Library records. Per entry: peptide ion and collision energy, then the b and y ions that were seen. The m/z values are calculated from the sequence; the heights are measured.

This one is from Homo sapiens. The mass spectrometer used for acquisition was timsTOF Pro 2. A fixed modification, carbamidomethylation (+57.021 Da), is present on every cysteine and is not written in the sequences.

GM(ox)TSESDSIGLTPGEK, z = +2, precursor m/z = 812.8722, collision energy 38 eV
  306.1118|33 (b3)
  393.1439|59 (b4)
  430.2296|97 (y4)
  531.2773|100 (y5)
  701.3828|44 (y7)
  724.2454|50 (b7)
  814.4669|36 (y8)
  901.4989|20 (y9)
  924.3615|53 (b9)
  1016.5259|27 (y10)
  1103.5579|31 (y11)
  1195.5148|41 (b12)

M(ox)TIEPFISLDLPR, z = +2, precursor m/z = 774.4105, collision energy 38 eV
  249.0904|86 (b2)
  362.1744|84 (b3)
  385.2558|38 (y3)
  491.2170|100 (b4)
  500.2827|6 (y4)
  613.3668|48 (y5)
  700.3988|66 (y6)
  813.4828|54 (y7)
  848.4222|80 (b7)
  960.5513|40 (y8)
  1057.6040|39 (y9)
  1186.6466|33 (y10)

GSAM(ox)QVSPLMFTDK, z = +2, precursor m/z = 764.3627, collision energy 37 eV
  216.0979|69 (b3)
  262.1397|55 (y2)
  363.1333|53 (b4)
  363.1874|77 (y3)
  491.1919|77 (b5)
  510.2558|94 (y4)
  590.2603|44 (b6)
  641.2963|94 (y5)
  677.2923|49 (b7)
  754.3804|61 (y6)
  851.4332|38 (y7)
  887.4291|57 (b9)
  938.4652|74 (y8)
  1018.4696|42 (b10)
  1037.5336|100 (y9)
  1165.5922|39 (y10)

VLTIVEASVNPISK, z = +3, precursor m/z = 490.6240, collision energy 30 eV
  314.2074|95 (b3)
  427.2915|63 (b4)
  444.2816|86 (y4)
  526.3599|78 (b5)
  558.3246|74 (y5)
  655.4025|100 (b6)
  657.3930|6 (y6)
  744.4250|95 (y7)
  815.4622|96 (y8)
  944.5048|57 (y9)
  1043.5731|75 (y10)

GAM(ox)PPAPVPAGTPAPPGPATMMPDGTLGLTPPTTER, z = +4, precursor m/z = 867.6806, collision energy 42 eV
  541.2439|49 (b6)
  603.3097|51 (y5)
  700.3624|65 (y6)
  737.3651|100 (b8)
  793.3981|73 (y15 2+)
  801.4101|55 (y7)
  914.4942|51 (y8)
  971.5156|62 (y9)
  993.4872|87 (y19 2+)
  1063.5240|57 (b12)
  1084.5997|51 (y10)
  1119.0507|68 (y22 2+)
  1231.6140|73 (b14)
  1242.6688|16 (y12)

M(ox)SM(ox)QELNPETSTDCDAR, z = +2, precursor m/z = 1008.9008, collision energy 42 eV
  510.1687|100 (b4)
  639.2113|86 (b5)
  752.2953|70 (b6)
  925.3680|92 (y8)
  1151.4634|73 (y10)
  1381.5610|53 (b12)